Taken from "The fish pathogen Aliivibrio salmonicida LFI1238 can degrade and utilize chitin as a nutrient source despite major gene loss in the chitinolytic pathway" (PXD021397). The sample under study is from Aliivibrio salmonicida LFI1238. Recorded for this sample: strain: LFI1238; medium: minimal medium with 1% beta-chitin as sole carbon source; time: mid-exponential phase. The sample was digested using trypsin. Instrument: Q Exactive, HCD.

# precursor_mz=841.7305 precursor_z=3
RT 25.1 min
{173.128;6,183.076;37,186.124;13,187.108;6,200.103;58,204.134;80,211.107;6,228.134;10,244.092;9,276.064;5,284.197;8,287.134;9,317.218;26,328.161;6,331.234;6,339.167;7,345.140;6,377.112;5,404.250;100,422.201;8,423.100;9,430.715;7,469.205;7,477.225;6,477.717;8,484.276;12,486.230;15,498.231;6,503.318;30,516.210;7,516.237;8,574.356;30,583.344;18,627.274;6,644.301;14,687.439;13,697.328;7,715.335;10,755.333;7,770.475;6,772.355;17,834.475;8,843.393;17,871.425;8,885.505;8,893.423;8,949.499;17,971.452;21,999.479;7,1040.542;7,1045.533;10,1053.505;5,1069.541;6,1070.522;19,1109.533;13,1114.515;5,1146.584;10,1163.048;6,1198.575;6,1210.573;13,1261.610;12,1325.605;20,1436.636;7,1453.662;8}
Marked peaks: 183.076 is b2-NH3, 186.124 is y2-H2O, 187.108 is y2-NH3, 200.103 is b2, 204.134 is y2, 228.134 is internal-QV, 244.092 is internal-QD, 276.064 is internal-C[+57.0215]D, 284.197 is internal-LAV, 287.134 is b3, 317.218 is y3, 328.161 is internal-AQQ, 345.140 is internal-QDT, 377.112 is internal-DTC[+57.0215], 404.250 is y4, 422.201 is b8++, 423.100 is internal-C[+57.0215]DM[+15.9949], 477.225 is b9-H2O++, 477.717 is b9-NH3++, 486.230 is b9++, 503.318 is y5, 574.356 is y6, 627.274 is b6-NH3, 644.301 is b6, 687.439 is y7, 697.328 is b7-H2O, 715.335 is b7, 770.475 is y8-CH4SO, 834.475 is y8, 843.393 is b8, 885.505 is y9-CH4SO, 949.499 is y9, 971.452 is b9, 1045.533 is y10-CH4SO, 1070.522 is b10, 1109.533 is y10, 1146.584 is y11-CH4SO, 1198.575 is b11, 1210.573 is y11, 1261.610 is y12-CH4SO, 1325.605 is y12, 1436.636 is y13-NH3, 1453.662 is y13
Candidate peptides: {"AQSNDKAQQVQDTC[+57.0215]DM[+15.9949]LAVSIGK": "99%"}
Mods: carbamidomethylation on C14 and oxidation on M16
Error: -1.8 ppm
Intensity explained: 81%
Cleavages seen: 18 of 22
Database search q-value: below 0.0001
Protein match: Transaldolase (tal, B6ERE2)
Position in protein: 61-83
Organism: Aliivibrio salmonicida
Residues whose order the peaks leave open: A1-Q2, N4-K6, G22-K23